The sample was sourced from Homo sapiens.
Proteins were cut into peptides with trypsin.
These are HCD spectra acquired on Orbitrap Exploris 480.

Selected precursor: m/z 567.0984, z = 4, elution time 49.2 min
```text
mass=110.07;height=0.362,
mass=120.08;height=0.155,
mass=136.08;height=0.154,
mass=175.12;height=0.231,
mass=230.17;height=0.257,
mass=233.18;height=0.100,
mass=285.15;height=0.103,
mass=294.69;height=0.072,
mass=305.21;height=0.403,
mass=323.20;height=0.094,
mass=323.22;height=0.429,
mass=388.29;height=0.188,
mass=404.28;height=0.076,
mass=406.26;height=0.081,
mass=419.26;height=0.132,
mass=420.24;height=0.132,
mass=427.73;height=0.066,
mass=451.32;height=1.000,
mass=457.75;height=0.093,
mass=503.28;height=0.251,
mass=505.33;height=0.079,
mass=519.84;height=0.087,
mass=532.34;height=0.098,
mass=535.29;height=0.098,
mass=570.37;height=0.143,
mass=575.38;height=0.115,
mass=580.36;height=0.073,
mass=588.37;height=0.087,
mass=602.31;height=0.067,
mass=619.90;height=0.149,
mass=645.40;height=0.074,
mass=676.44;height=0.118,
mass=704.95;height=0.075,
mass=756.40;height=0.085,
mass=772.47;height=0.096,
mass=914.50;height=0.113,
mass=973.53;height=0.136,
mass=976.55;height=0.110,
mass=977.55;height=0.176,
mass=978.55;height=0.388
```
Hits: {"(tmtpro)-TVTK(tmtpro)TVIGPDGHK(tmtpro)": "99%"}
Molecular formula: C83[13C]21H176N20[15N]6O28 | Theoretical neutral mass: 2264.3674 Da | Precursor error: -1.3 ppm | Bond coverage: 10 of 12 | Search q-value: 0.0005 | Protein: Fibrinogen alpha chain (FGA, P02671) | Residues: 464-476 | Precursor neutral mass: 2264.364 Da
Peak labels:
451.32,y1
305.21,whole tag
110.07,immonium H
619.90,b6^2
570.37,b5^2
420.24,y5-18^2
676.44,b7^2
914.50,y6
323.20,y3^2
457.75,y6^2
519.84,b4^2
588.37,y2
406.26,b1
505.33,b2
704.95,b8^2
645.40,y3
294.69,y2^2